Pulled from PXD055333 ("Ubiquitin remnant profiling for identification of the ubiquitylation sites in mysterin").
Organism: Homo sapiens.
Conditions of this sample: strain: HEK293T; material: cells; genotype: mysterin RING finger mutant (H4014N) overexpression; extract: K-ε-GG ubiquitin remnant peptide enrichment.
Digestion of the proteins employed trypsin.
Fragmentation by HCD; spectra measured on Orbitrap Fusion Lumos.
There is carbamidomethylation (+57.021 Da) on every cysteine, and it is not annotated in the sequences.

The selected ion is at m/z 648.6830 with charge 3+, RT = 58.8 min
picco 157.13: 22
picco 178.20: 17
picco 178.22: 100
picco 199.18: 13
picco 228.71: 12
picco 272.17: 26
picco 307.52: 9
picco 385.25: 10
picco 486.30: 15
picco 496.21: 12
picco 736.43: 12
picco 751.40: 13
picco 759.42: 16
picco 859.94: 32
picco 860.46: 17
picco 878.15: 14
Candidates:
  AITTQNVNTK(gg)CITIPR: 90%
Modified residues: a diglycine remnant of ubiquitin on K10
Elemental formula: C81H142N26O27S
Calculated mass: 1943.0258 Da
Share of listed intensity explained: 26%
Cleavages seen: 4 of 15
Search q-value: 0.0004
Source protein: Mothers against decapentaplegic homolog 3 (SMAD3, P84022)
Taxon: Homo sapiens
Precursor neutral mass: 1943.027 Da
Fragment assignments:
157.13 a2
272.17 y2
385.25 y3
486.30 y4
759.42 y6